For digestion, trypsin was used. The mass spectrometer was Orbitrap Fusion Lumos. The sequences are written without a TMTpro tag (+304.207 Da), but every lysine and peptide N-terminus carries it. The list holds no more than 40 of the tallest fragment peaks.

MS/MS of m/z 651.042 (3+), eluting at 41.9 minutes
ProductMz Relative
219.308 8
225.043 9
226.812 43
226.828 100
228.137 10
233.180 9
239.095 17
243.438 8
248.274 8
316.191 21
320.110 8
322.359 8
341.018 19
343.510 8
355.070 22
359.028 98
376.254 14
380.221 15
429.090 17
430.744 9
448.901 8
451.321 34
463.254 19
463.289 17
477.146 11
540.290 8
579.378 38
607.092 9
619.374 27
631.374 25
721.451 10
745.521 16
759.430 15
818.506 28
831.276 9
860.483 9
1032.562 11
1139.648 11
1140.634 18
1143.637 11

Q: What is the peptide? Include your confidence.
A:
1. ASPAQTTATPAAGAK [99%]

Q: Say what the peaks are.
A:
451.321 → y1
579.378 → y3
721.451 → y5
818.506 → y6
376.254 → b1
463.289 → b2
631.374 → b4
759.430 → b5
860.483 → b6
1032.562 → b8

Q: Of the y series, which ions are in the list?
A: y1, y3, y5 and y6.

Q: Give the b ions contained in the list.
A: b1, b2, b4, b5, b6 and b8.

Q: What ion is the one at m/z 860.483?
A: At m/z 860.483 the ion is b6, which denotes the first 6 residues (ASPAQT), charge 1+.